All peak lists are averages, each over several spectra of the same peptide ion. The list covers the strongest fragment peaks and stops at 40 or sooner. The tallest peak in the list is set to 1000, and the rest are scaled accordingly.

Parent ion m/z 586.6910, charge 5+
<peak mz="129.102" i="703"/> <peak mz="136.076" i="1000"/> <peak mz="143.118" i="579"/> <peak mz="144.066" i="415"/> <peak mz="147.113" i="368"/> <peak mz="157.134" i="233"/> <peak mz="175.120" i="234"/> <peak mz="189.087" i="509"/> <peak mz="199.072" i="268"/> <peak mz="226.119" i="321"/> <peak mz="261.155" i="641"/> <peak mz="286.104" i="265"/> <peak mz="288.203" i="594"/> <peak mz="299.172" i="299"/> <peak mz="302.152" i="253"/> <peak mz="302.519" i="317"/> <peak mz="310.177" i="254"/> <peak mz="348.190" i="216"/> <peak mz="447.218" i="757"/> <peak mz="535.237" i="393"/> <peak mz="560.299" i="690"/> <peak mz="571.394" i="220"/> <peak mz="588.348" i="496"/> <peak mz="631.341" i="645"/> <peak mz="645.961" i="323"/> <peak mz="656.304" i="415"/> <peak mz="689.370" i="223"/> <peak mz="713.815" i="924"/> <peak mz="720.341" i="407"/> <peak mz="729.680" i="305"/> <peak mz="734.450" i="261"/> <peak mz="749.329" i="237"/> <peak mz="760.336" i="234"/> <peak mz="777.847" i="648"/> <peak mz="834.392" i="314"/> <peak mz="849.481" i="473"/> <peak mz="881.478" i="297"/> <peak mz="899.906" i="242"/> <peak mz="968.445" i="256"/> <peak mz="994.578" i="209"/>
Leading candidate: DTSYHRPPDIEDAGLMHLHLAIGENK
Probability: 0.99
Chemical formula: C127H197N37O41S | Calculated monoisotopic mass: 2928.4188 Da | Matched intensity: 64% | Bonds covered: 15 of 25 | Residues whose order the peaks leave open: D1-R6, P7-D9, I10-E11, H19-L20, G23-E24
Matched peaks:
147.113: y_1
261.155: y_2
447.218: y_4
560.299: y_5
631.341: y_6
881.478: y_8
994.578: y_9
760.336: b_6
535.237: b_9++
656.304: b_11++
713.815: b_12++
749.329: b_13++
777.847: b_14++
834.392: b_15++
899.906: b_16++
968.445: b_17++
645.961: b_17+++
129.102: y_1-H2O
199.072: b_2-H2O
286.104: b_3-H2O
189.087: a_2
302.152: int. GLM
136.076: imm. Y

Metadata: Taxon: Escherichia coli. The data were collected using HCD fragmentation.